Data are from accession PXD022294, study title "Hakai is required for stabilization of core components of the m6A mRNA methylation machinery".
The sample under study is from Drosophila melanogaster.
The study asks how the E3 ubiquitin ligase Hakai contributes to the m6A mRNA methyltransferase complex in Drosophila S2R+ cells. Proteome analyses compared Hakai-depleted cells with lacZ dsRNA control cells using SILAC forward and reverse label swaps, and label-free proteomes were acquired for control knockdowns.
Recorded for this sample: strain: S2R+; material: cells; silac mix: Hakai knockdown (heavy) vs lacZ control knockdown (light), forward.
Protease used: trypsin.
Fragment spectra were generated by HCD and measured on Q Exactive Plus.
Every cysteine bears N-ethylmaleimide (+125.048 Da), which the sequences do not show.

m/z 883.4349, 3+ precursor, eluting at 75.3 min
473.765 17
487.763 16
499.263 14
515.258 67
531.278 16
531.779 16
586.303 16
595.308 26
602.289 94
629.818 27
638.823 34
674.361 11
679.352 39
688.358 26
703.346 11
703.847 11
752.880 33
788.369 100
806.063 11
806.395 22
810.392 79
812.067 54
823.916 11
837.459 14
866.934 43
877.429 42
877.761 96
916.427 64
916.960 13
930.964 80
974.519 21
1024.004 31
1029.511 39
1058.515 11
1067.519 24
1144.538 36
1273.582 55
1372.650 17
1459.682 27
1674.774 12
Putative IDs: {"VDQRPLAGHSQSVEDLQWSPNER": "confident, 99%"}
Mods: none
Chemical formula: C112H174N36O39
Error: +3.4 ppm
Explained intensity: 92%
Backbone bonds with an ion: 14 of 22
Organism: Drosophila melanogaster
Order not shown by the fragments: V1-D2, Q3-R4, P5-G8, P20-R23
Fragment matches:
473.765 17 ?
487.763 16 b_9^2
499.263 14 b_4
515.258 67 y_4
531.278 16 b_10^2
531.779 16 b_10^2 13C
586.303 16 b_11-H2O^2
595.308 26 b_11^2
602.289 94 y_5
629.818 27 b_12-H2O^2
638.823 34 b_12^2
674.361 11 ?
679.352 39 b_13-H2O^2
688.358 26 b_13^2
703.346 11 ?
703.847 11 ?
752.880 33 b_14^2
788.369 100 y_6
806.063 11 ?
806.395 22 ?
810.392 79 b_15^2
812.067 54 y_21^3
823.916 11 ?
837.459 14 b_8
866.934 43 b_16^2
877.429 42 prec-H2O^3
877.761 96 prec-NH3^3
916.427 64 y_7
916.960 13 ?
930.964 80 b_17^2
974.519 21 b_9
1024.004 31 b_18^2
1029.511 39 y_8
1058.515 11 b_19-H2O^2
1067.519 24 b_19^2
1144.538 36 y_9
1273.582 55 y_10
1372.650 17 y_11
1459.682 27 y_12
1674.774 12 y_14